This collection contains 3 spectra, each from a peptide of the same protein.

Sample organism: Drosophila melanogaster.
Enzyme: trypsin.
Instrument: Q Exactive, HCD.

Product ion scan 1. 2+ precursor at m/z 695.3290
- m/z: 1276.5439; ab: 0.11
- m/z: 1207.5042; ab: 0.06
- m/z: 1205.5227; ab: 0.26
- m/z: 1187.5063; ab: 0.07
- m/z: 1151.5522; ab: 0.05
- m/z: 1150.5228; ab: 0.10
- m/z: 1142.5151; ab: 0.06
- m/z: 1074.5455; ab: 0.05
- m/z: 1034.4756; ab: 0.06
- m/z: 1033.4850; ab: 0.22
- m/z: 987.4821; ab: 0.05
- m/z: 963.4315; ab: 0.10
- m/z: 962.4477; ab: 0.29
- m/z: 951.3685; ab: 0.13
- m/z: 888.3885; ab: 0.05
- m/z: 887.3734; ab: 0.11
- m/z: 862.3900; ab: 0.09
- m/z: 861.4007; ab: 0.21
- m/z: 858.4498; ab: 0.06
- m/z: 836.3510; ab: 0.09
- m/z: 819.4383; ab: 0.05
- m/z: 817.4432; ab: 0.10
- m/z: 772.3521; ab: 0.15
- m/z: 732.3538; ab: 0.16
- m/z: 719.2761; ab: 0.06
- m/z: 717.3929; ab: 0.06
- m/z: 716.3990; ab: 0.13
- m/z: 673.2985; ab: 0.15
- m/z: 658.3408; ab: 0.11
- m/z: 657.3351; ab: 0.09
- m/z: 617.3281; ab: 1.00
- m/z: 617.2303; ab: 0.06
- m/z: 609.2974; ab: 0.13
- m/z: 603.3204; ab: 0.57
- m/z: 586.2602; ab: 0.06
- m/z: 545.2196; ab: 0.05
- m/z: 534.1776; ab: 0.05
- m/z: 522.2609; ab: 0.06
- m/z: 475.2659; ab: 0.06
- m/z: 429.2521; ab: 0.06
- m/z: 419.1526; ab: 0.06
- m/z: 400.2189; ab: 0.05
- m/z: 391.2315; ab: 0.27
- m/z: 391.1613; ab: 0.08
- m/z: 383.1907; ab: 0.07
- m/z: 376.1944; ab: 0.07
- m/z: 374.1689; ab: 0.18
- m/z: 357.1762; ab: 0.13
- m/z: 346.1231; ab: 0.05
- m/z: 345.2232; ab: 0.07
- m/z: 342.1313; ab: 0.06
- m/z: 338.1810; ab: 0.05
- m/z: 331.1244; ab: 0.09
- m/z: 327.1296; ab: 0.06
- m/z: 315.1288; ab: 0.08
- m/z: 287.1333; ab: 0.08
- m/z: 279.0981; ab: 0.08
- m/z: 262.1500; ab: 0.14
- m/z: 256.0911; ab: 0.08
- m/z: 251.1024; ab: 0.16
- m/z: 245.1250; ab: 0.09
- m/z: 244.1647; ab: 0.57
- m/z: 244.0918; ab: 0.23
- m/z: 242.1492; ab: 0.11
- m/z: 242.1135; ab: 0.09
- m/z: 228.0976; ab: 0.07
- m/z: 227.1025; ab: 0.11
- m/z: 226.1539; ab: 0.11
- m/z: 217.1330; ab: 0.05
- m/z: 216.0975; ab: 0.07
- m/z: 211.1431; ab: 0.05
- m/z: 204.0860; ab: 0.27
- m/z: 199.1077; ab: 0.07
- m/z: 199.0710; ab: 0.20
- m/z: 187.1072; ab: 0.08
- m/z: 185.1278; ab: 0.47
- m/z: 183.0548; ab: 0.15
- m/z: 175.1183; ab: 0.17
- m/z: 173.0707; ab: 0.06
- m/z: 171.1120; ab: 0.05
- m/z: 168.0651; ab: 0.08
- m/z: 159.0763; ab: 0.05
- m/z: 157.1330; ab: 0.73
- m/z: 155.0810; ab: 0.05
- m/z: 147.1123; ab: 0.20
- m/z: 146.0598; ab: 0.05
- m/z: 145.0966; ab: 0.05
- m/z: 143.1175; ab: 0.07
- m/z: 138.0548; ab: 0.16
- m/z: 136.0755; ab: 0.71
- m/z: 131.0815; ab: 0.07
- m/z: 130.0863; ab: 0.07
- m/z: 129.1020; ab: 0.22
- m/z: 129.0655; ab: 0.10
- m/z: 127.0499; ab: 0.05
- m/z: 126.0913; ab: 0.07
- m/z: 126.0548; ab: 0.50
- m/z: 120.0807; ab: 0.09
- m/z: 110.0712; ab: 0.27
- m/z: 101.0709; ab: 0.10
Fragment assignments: 147.11: y1 +K | 244.16: y2 +P | 391.23: y3 +F | 617.33: y5 +PE | 732.35: y6 +D | 861.40: y7 +E | 962.45: y8 +T | 1033.49: y9 +A | 1205.52: y11 +GD | 185.13: b2 +LA | 242.15: b3 +G | 357.18: b4 +D | 129.10: y1-H2O | 130.09: y1-NH3 | 226.15: y2-H2O | 1187.51: y11-H2O | 157.13: a2 | 244.09: int(AGD) | 315.13: int(AGDA) | 342.13: int(EDP) | 346.12: int(TED) | 374.17: int(PEF) | 120.08: Imm-F
Candidate: LAGDATEDPEFPK
Match confidence: confident

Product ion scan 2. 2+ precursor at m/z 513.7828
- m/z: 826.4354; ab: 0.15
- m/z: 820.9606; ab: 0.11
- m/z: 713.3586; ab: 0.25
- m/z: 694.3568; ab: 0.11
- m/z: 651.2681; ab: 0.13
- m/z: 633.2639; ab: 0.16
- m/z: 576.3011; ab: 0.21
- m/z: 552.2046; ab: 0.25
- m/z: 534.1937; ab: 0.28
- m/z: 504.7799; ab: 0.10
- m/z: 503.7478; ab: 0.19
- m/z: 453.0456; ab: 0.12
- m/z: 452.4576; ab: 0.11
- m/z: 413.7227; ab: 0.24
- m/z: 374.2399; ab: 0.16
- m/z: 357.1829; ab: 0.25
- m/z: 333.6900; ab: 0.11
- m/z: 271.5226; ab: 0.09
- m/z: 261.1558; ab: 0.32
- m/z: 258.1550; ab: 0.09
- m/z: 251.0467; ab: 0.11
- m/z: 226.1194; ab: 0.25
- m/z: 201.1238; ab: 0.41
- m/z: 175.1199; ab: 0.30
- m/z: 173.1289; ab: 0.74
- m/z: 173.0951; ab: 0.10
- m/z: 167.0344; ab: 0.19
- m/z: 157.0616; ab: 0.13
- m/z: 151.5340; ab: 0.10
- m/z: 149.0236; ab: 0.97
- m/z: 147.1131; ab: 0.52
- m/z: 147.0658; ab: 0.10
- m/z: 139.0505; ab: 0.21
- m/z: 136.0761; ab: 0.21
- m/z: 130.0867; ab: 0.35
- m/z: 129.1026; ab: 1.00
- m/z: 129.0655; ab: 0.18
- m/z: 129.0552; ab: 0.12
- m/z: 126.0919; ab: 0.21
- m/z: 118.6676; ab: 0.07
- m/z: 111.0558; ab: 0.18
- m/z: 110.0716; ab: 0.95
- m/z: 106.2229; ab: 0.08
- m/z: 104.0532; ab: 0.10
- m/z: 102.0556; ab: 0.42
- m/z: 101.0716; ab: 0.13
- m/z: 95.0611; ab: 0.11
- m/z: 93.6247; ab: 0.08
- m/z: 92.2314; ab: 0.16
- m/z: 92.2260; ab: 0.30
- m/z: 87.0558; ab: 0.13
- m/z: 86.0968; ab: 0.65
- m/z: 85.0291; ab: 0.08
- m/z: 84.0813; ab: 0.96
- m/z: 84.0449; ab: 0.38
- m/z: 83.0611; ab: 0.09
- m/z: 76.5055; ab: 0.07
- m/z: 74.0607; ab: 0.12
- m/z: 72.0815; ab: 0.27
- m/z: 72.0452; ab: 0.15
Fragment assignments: 147.11: y1 +K | 576.30: y5 | 713.36: y6 +H | 357.18: y6++ | 826.44: y7 +L | 413.72: y7++ | 201.12: b2 +TV | 694.36: b6 | 129.10: y1-H2O | 130.09: y1-NH3 | 74.06: a1 | 173.13: a2 | 504.78: precursor-H2O++ | 72.08: Imm-V | 84.04: Imm-E-H2O | 84.08: Imm-K-NH3 | 86.10: Imm-L/I | 87.06: Imm-N | 102.06: Imm-E | 110.07: Imm-H
Candidate: TVLHNEVSK
Match confidence: confident

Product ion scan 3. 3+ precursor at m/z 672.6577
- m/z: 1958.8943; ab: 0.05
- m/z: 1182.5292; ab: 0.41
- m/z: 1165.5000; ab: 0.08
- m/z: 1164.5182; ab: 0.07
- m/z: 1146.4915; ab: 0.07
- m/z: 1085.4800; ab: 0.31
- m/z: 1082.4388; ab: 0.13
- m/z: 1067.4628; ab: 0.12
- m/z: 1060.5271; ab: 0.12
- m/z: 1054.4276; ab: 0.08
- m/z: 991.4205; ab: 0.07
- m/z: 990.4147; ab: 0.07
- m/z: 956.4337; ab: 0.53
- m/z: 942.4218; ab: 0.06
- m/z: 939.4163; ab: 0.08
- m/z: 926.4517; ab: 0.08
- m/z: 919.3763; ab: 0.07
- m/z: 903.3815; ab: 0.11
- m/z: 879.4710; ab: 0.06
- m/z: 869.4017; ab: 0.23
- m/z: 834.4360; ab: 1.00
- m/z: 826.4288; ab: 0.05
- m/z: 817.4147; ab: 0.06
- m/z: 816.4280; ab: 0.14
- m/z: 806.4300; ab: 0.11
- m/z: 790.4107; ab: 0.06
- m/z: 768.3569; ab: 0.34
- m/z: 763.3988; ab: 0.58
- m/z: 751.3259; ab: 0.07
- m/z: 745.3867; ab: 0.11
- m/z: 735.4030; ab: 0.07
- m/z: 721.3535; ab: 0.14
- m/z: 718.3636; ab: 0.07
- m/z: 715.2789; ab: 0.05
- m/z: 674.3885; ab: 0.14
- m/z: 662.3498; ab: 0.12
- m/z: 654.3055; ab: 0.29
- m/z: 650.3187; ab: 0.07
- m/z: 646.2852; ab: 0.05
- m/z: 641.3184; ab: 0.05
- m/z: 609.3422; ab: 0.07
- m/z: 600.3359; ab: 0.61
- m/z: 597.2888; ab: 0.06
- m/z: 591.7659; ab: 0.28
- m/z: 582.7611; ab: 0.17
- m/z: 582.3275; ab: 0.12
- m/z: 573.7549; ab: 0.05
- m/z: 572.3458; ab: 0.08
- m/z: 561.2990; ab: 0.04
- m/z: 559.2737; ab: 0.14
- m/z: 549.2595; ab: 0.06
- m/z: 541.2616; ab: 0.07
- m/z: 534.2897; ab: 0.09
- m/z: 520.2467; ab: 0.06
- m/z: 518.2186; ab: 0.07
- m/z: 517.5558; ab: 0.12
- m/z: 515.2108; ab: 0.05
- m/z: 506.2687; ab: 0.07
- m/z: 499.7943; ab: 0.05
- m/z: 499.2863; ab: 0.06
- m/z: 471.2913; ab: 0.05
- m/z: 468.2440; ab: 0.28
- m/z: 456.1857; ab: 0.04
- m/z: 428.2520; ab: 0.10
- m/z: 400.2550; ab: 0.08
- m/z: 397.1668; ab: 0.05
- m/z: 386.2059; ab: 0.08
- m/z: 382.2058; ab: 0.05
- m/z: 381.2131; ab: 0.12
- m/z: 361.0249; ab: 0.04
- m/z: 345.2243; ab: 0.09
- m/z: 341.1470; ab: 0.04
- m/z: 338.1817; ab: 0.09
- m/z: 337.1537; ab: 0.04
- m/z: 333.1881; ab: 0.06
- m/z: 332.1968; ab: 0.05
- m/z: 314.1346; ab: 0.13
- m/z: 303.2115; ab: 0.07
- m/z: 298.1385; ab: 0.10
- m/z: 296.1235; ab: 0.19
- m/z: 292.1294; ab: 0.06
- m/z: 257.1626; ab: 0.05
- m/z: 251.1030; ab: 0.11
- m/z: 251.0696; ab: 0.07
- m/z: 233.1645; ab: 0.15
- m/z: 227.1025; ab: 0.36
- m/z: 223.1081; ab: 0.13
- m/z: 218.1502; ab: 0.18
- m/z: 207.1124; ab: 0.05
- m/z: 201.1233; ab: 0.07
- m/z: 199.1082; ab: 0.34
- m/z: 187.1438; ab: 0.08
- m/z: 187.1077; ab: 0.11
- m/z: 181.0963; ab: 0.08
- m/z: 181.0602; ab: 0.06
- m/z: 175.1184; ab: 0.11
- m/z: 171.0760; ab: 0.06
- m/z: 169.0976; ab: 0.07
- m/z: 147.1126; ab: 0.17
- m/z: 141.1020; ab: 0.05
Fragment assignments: 147.11: y1 +K | 218.15: y2 +A | 381.21: y3 +Y | 468.24: y4 +S | 597.29: y5 +E | 654.31: y6 +G | 768.36: y7 +N | 869.40: y8 +T | 956.43: y9 +S | 1085.48: y10 +E | 1182.53: y11 +P | 591.77: y11++ | 428.25: b4 | 600.34: b6 +TA | 763.40: b7 +Y | 382.21: b7++ | 834.44: b8 +A | 1060.53: b10 +PE | 201.12: y2-NH3 | 751.33: y7-NH3 | 939.42: y9-NH3 | 1067.46: y10-H2O | 1164.52: y11-H2O | 1165.50: y11-NH3 | 582.76: y11-H2O++ | 169.10: b2-NH3 | 298.14: b3-NH3 | 582.33: b6-H2O | 745.39: b7-H2O | 816.43: b8-H2O | 817.41: b8-NH3 | 400.26: a4 | 735.40: a7 | 199.11: int(PE-CO) | 223.11: int(SY-CO) | 227.10: int(PE) | 251.10: int(SY) | 296.12: int(PES-H2O) | 314.13: int(PES)
Candidate: KGEITAYAPESTNGESYAK
Match confidence: confident

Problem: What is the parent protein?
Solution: Sulfhydryl oxidase (Qsox1, Q7JQR3).

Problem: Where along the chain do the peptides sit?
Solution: KGEITAYAPESTNGESYAK (258-276), TVLHNEVSK (333-341), LAGDATEDPEFPK (508-520).

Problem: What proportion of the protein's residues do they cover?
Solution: Covered residues: 41/637 (6%).